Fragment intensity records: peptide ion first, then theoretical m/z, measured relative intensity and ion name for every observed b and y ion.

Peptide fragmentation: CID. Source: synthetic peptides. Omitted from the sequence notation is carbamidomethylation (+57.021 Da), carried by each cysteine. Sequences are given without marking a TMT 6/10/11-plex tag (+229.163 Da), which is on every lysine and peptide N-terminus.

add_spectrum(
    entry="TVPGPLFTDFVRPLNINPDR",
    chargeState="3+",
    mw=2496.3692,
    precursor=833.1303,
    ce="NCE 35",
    mzs=[331.218, 387.199, 430.286, 501.242, 584.361, 614.326, 670.875, 728.369, 780.443, 794.497, 841.453, 852.447, 885.511, 938.505, 941.566, 942.533, 957.515, 986.026, 999.075, 1034.552, 1042.613, 1056.096, 1084.087, 1104.623, 1157.640, 1162.136, 1340.743],
    intensities=[12, 2, 19, 2, 6, 2, 55, 9, 6, 6, 1, 2, 2, 17, 2, 6, 4, 7, 5, 100, 3, 19, 13, 1, 18, 62, 2],
    label=["b1", "y3", "b2", "y4", "b4", "y5", "y11^2", "y6", "b12^2", "b6", "y7", "y14^2", "b14^2", "y8", "b7", "b15^2", "y16^2", "y17^2", "b16^2", "y18^2", "b8", "b17^2", "y19^2", "b18^2", "b9", "b19^2", "y11"]
)

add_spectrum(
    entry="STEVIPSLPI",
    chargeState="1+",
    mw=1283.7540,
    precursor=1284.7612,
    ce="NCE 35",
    mzs=[418.250, 547.292, 646.361, 759.445, 856.498, 943.530, 1056.614, 1153.667],
    intensities=[2, 22, 36, 100, 3, 13, 75, 2],
    label=["b2", "b3", "b4", "b5", "b6", "b7", "b8", "b9"]
)

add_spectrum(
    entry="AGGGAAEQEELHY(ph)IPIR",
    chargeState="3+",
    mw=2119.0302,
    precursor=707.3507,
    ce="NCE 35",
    mzs=[288.203, 301.207, 358.229, 371.188, 385.256, 415.250, 439.718, 472.272, 496.260, 498.340, 543.309, 560.781, 614.346, 625.302, 689.332, 690.341, 741.370, 743.389, 753.853, 789.372, 811.856, 824.890, 853.401, 868.398, 871.447, 878.428, 881.912, 910.422, 916.924, 973.467, 991.512, 1000.490, 1120.555, 1129.532, 1242.616, 1249.598],
    intensities=[1, 3, 2, 2, 42, 2, 63, 6, 28, 35, 40, 10, 50, 7, 6, 35, 95, 66, 3, 6, 86, 1, 4, 100, 31, 99, 3, 6, 7, 18, 32, 24, 6, 40, 38, 4],
    label=["y2", "b1", "b2", "y5^2", "y3", "b3", "y6^2", "b4", "y7^2", "y4", "b5", "y8^2", "b6", "y9^2", "y10^2", "b12^2", "y5", "b7", "y11^2", "y12^2", "b13^2", "y13^2", "y14^2", "b14^2", "b8", "y6", "y15^2", "y16^2", "b15^2", "b16^2", "y7", "b9", "y8", "b10", "b11", "y9"]
)

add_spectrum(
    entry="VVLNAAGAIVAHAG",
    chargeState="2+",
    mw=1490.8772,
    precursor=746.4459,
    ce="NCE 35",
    mzs=[284.135, 329.239, 355.172, 419.233, 428.307, 454.241, 532.796, 541.391, 567.325, 582.330, 638.362, 655.434, 673.411, 695.383, 708.930, 726.471, 766.421, 797.508, 837.458, 854.530, 925.567, 951.501, 1038.651, 1064.585, 1137.719, 1163.653, 1208.756],
    intensities=[3, 4, 3, 1, 4, 2, 1, 4, 6, 3, 8, 7, 51, 21, 100, 11, 2, 5, 2, 3, 14, 4, 11, 2, 10, 3, 21],
    label=["y3", "b1", "y4", "y10^2", "b2", "y5", "y12^2", "b3", "y6", "y13^2", "y7", "b4", "b12^2", "y8", "b13^2", "b5", "y9", "b6", "y10", "b7", "b8", "y11", "b9", "y12", "b10", "y13", "b11"]
)